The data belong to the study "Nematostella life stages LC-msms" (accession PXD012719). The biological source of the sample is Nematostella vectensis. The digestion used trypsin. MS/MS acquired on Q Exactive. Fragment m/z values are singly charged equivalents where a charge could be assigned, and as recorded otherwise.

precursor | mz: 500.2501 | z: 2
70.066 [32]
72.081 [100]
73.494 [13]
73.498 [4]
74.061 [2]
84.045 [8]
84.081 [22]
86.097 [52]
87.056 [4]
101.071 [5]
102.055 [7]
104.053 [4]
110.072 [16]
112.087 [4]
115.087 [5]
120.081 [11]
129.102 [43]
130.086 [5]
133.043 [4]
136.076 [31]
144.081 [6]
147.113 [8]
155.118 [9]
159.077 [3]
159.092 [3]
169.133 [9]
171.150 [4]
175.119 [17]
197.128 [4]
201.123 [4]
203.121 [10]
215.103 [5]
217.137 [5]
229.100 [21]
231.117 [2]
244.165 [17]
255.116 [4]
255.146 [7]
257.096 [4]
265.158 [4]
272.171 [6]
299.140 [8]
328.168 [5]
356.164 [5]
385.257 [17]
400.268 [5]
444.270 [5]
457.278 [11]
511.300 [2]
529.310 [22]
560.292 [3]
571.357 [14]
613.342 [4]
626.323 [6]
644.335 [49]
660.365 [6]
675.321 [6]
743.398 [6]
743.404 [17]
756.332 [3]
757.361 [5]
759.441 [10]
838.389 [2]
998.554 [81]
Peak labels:
mz,ion
70.07,imm. P
72.08,imm. V
84.05,imm. E-H2O
84.08,imm. K-NH3
86.10,imm. L/I
102.06,imm. E
112.09,imm. R-NH3
129.10,y1-H2O+
130.09,y1-NH3+
147.11,y1+
215.10,int VD
229.10,a2+
244.17,y2+
257.10,b2+
265.16,y4++
328.17,a3+
356.16,b3+
400.27,y3+
511.30,y4-H2O+
529.31,y4+
626.32,y5-H2O+
644.34,y5+
743.40,y6+
756.33,b6+
Call: C[Pyro-carbamidomethyl]LVDERPK (75%)
Precursor neutral mass: 998.486 Da